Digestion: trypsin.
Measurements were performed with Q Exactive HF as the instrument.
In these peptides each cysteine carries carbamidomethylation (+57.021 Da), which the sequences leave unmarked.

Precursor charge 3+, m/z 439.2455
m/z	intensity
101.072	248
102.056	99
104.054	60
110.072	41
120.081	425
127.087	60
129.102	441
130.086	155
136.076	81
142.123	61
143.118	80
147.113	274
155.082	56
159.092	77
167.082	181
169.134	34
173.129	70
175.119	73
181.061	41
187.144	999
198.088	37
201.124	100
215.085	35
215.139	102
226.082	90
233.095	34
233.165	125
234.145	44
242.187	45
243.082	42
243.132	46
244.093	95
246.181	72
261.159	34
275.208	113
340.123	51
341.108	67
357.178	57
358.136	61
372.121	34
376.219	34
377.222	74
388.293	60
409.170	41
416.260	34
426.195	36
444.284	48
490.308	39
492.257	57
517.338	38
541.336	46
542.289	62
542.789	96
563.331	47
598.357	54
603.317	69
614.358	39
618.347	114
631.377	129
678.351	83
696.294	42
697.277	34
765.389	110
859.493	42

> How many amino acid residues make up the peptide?
11 residues long.

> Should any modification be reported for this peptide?
The answer is no.

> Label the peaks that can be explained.
147.113: y1, 275.208: y2, 388.293: y3, 517.338: y4, 631.377: y5, 859.493: y7, 215.139: b2, 129.102: y1-H2O, 130.086: y1-NH3, 614.358: y5-NH3, 542.289: y9-H2O^2, 542.789: y9-NH3^2, 187.144: a2, 357.178: internal INE, 358.136: internal QND, 101.072: imm Q, 102.056: imm E

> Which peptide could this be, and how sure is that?
TIQNDINELKK (confidence 99%)

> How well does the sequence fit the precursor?
That is an error of +0.3 ppm, since the calculated m/z is 439.2454.

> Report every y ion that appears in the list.
y1, y2, y3, y4, y5 and y7.